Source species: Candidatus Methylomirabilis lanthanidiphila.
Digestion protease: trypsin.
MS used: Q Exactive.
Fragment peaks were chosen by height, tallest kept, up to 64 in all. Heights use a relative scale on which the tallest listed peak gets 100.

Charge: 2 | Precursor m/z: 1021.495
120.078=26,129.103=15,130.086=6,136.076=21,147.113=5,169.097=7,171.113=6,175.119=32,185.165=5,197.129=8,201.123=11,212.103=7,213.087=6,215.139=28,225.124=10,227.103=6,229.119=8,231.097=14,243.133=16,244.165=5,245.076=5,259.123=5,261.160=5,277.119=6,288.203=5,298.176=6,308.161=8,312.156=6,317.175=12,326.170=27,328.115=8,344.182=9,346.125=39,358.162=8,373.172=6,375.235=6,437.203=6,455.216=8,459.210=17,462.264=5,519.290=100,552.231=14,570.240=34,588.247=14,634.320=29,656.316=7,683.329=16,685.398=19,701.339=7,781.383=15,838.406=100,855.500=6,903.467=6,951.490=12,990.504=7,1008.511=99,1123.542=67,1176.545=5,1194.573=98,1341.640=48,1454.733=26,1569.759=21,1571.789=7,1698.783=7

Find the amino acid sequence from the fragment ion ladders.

The neutral mass is 2040.975 Da for the 2+ precursor at m/z 1021.495.

y ladder as read from the C-terminus, with water plus a proton (19.018) as the base:
y1 175.119: +156.101 = R
y2 288.203: +113.084 = L/I
y3 375.235: +87.032 = S
y4 462.264: +87.029 = S
y5 519.290: +57.026 = G
y6 634.320: +115.030 = D
y7 781.383: +147.063 = F
y8 838.406: +57.023 = G
y9 951.490: +113.084 = L/I
y10 1008.511: +57.021 = G
y11 1123.542: +115.031 = D
y12 1194.573: +71.031 = A
y13 1341.640: +147.067 = F
y14 1454.733: +113.093 = L/I
y15 1569.759: +115.026 = D
y16 1698.783: +129.024 = E
Whole peptide (MH+) minus the last y ion: 343.20 = unidentified residues

b ions, from the N-terminus, starting at a proton (1.007):
b2 243.133: +242.126 = a gap consistent with E + L/I, or K + N
b3 344.182: +101.049 = T
b5 588.247: +244.065 = a gap consistent with D + E
b6 701.339: +113.092 = L/I

Together the steps give <242.126>TEDLFADGLGFDGSSLR, with each open stretch written as its mass. Read L as L or I.

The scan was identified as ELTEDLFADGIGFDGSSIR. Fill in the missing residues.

Gap 242.126 -> EL (242.127)
Peptide mass: 2040.964 Da (calculated).

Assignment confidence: almost certain
Ions assigned:
  120.078 immonium F
  171.113 int. GI
  175.119 y1
  201.123 int. SI
  213.087 int. TE-H2O
  215.139 a2
  225.124 b2-H2O
  229.119 int. DL
  231.097 int. TE
  243.133 b2
  245.076 int. ED
  261.160 int. LF
  288.203 y2
  326.170 b3-H2O
  328.115 int. TED-H2O
  344.182 b3
  346.125 int. TED
  358.162 int. EDL
  375.235 y3
  455.216 b4-H2O
  459.210 int. LTED
  462.264 y4
  519.290 y5
  570.240 b5-H2O
  588.247 b5
  634.320 y6
  683.329 b6-H2O
  701.339 b6
  781.383 y7
  838.406 y8
  951.490 y9
  990.504 y10-H2O
  1008.511 y10
  1123.542 y11
  1194.573 y12
  1341.640 y13
  1454.733 y14
  1569.759 y15
  1698.783 y16